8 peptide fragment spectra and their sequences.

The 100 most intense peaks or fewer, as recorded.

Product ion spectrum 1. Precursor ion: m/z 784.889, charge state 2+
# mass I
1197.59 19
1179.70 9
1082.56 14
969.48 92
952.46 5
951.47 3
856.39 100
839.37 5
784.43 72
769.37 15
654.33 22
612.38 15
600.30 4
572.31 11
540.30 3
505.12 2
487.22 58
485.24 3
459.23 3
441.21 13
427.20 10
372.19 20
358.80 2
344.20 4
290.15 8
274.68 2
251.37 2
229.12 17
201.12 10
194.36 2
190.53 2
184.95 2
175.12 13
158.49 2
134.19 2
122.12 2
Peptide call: (-17.03)-QFLDILSDNLHDR (almost certain)
Ion assignments:
175.12,y1
201.12,int. LS
229.12,int. LD
290.15,y2
344.20,a3
372.19,b3
427.20,y3
485.24,y8++
487.22,b4
540.30,y4
572.31,a5
600.30,b5
654.33,y5
839.37,y7-NH3
856.39,y7
951.47,y8-H2O
969.48,y8
1082.56,y9
1197.59,y10

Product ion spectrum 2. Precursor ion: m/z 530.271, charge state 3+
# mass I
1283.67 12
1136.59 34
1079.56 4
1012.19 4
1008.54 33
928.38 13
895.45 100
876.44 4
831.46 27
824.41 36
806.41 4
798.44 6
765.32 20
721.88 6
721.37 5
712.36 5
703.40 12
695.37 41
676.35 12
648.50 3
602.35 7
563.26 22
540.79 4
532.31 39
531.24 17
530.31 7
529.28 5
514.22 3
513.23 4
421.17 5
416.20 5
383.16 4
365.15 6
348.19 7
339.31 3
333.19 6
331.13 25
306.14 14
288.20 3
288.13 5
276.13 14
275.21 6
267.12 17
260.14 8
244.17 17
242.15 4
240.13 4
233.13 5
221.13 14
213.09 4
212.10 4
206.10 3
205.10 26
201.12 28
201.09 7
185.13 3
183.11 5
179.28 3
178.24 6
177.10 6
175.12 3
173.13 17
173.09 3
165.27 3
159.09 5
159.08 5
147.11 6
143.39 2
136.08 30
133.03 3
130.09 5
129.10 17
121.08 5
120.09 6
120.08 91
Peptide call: FGTFGAIAEYGAEKK (almost certain)
Ion assignments:
120.08,F immonium
121.08,F immonium 13C
129.10,y1-H2O
130.09,y1-NH3
136.08,Y immonium
147.11,y1
159.08,int. GT
173.09,int. AE-CO
177.10,a2
185.13,int. AI
201.09,int. AE
205.10,b2
206.10,b2 13C
242.15,int. GAI
275.21,y2
276.13,int. FGA
288.13,b3-H2O
306.14,b3
348.19,y6++
421.17,int. AEYG
532.31,y5
563.26,b6-H2O
676.35,b7-H2O
695.37,y6
712.36,y14-H2O++
721.37,y14++
806.41,y7-H2O
824.41,y7
895.45,y8
1008.54,y9
1079.56,y10
1136.59,y11
1283.67,y12

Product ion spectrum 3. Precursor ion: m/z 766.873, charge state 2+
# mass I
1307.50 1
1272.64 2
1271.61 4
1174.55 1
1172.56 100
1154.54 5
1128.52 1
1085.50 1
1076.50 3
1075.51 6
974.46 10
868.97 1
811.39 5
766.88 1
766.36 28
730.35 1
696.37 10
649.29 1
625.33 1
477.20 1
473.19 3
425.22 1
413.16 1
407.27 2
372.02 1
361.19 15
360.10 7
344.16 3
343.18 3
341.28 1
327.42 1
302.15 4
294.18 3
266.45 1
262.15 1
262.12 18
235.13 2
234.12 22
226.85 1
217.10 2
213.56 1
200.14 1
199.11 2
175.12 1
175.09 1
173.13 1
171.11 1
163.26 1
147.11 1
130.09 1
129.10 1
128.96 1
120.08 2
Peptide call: NFVPTYDATVYSR (almost certain)
Ion assignments:
120.08,F immonium
171.11,int. PT-CO
175.12,y1
199.11,int. PT
234.12,a2
235.13,a2 13C
262.12,b2
262.15,y2
343.18,b3-H2O
344.16,b3-NH3
361.19,b3
425.22,y3
477.20,int. PTYD
625.33,y5
696.37,y6
811.39,y7
974.46,y8
1075.51,y9
1154.54,y10-H2O
1172.56,y10

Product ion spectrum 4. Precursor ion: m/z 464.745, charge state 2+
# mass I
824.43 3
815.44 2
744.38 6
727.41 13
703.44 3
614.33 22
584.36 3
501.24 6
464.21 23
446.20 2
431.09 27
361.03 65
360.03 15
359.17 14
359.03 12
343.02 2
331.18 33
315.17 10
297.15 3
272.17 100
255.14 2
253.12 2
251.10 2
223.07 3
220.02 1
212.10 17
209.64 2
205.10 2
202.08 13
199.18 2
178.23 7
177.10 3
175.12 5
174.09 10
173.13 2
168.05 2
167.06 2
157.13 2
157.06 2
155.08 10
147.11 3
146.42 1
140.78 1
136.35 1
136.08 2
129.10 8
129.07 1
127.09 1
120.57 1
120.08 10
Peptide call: NSLLNDPR (almost certain)
Ion assignments:
174.09,a2
175.12,y1
202.08,b2
255.14,y2-NH3
272.17,y2
297.15,b3-H2O
315.17,b3
501.24,y4
614.33,y5
727.41,y6

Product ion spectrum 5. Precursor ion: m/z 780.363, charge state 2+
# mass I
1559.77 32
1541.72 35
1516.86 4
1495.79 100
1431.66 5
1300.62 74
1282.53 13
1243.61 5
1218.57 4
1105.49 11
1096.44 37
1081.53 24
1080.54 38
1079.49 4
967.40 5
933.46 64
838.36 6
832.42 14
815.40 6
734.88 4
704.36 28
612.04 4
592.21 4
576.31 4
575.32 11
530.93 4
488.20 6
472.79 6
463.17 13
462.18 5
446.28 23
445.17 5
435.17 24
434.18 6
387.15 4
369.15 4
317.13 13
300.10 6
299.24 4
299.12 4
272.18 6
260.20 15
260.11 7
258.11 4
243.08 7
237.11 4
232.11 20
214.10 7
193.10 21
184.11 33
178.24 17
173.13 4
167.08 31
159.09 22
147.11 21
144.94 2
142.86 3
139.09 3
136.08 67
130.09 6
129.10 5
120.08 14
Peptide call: QMGYFTQEEWLK (almost certain)
Ion assignments:
120.08,F immonium
129.10,y1-H2O
130.09,y1-NH3
136.08,Y immonium
147.11,y1
159.09,W immonium
232.11,a2
243.08,b2-NH3
258.11,int. QE
260.11,b2
260.20,y2
299.12,b3-H2O
300.10,b3-NH3
317.13,b3
387.15,int. QEE
445.17,int. EEW
446.28,y3
462.18,b4-H2O
463.17,b4-NH3
488.20,int. TQEE
575.32,y4
704.36,y5
815.40,y6-NH3
832.42,y6
838.36,b7-H2O
933.46,y7
967.40,b8-H2O
1080.54,y8
1096.44,b9-H2O
1243.61,y9
1282.53,b10-H2O
1300.62,y10
1431.66,y11

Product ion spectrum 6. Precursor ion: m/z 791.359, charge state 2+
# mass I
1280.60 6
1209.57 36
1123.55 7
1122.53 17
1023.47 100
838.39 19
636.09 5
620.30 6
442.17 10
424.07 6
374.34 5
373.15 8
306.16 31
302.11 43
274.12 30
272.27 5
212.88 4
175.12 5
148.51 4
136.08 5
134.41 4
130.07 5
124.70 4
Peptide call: DWASVGQFAAQDMR (almost certain)
Ion assignments:
175.12,y1
274.12,a2
302.11,b2
306.16,y2
373.15,b3
442.17,b4-H2O
838.39,y7
1023.47,y9
1122.53,y10
1209.57,y11
1280.60,y12

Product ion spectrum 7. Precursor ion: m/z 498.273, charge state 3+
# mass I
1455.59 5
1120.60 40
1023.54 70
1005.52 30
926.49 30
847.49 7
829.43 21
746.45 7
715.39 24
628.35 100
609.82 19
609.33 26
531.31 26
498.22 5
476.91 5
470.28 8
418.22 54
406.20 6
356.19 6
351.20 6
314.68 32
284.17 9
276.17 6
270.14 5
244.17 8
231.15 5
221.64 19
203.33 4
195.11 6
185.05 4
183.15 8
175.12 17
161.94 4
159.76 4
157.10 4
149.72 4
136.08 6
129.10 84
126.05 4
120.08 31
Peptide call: FKPPPPNSPIGWR (almost certain)
Ion assignments:
120.08,F immonium
175.12,y1
195.11,int. PP
276.17,b2
284.17,b5++
314.68,y5++
356.19,b3-NH3
418.22,y3
470.28,b4
531.31,y4
609.33,y11++
609.82,y11++ 13C
628.35,y5
715.39,y6
829.43,y7
926.49,y8
1005.52,y9-H2O
1023.54,y9
1120.60,y10

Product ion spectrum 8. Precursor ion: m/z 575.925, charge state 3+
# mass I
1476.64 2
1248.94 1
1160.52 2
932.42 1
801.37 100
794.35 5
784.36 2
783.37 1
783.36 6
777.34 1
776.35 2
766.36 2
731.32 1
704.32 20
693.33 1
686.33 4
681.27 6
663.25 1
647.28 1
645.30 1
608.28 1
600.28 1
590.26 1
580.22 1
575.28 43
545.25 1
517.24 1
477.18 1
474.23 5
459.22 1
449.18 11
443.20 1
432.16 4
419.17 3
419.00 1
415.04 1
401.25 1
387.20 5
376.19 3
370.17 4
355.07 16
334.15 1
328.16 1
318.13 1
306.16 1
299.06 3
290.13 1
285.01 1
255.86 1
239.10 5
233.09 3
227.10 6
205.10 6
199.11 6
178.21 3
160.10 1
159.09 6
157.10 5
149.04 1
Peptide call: TMWFDLMPETSPRD (almost certain)
Ion assignments:
159.09,W immonium
160.10,W immonium 13C
199.11,int. PE-CO
205.10,a2
227.10,int. PE
233.09,b2
290.13,int. MW-CO
306.16,int. WF-CO
318.13,int. MW
334.15,int. WF
370.17,y3-NH3
376.19,int. FDL
387.20,y3
419.17,b3
449.18,int. WFD
474.23,y4
580.22,int. MWFD
645.30,y11-H2O++
663.25,b5-H2O
681.27,b5
704.32,y6
766.36,a6
776.35,b6-H2O
783.36,y7-H2O
784.36,y7-NH3
794.35,b6
801.37,y7
932.42,y8
1160.52,y10
1476.64,y12-NH3

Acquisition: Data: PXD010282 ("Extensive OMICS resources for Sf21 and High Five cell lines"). Organisms in this study: Spodoptera frugiperda and Trichoplusia ni. Cleavage enzyme: trypsin. Note that fragments of known charge are reported as if singly charged.